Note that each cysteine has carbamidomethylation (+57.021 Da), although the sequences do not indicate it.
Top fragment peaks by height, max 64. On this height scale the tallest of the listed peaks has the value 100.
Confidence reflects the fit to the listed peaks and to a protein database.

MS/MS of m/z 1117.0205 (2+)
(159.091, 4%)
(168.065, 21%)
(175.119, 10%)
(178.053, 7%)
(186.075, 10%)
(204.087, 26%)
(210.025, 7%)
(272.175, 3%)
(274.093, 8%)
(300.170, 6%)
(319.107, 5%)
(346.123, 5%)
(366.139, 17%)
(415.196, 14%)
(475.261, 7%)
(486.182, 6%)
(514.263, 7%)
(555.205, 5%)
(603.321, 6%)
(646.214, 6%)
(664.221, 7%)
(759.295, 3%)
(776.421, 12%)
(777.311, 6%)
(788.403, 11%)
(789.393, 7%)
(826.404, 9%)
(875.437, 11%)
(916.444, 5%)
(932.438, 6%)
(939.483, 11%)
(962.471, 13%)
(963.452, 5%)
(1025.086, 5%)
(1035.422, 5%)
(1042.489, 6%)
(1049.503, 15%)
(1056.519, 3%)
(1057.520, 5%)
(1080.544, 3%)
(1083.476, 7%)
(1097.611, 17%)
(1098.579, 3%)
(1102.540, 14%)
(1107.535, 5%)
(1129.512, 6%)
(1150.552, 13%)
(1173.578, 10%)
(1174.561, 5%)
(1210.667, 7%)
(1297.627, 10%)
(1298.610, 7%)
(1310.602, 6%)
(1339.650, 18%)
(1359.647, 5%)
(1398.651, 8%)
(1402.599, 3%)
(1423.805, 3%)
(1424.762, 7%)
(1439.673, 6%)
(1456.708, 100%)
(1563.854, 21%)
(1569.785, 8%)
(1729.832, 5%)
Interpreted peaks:
y7+	776.421
y8+ +Y	939.483
y9+ +Y	1102.540
y10+ +A	1173.578
y11+ +W	1359.647
y12+ +P	1456.708
y13+ +I	1569.785
y14+ +C	1729.832
b3+ +TED	346.123
b6+ +SAC	664.221
b7+ +I	777.311
y12-NH3+	1439.673
b5-H2O+	486.182
b6-H2O+	646.214
b7-H2O+	759.295
internal SAC	319.107
immonium W	159.091
Matches:
* TEDSACIPWAYYSTVDQVK [90%]
PTMs: only the fixed ones
Molecular formula: C99H145N23O34S
Explained intensity: 34%
Backbone bonds with an ion: 9 of 18
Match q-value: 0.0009
Species: Homo sapiens

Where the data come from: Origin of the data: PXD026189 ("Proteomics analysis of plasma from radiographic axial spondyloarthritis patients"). The biological source of the sample is Homo sapiens. Experimental condition: material: depleted plasma; treatment: adalimumab; clinical group: axial spondyloarthritis, non-responder. Cleavage enzyme: trypsin. Tandem mass spectra were obtained on Q Exactive HF.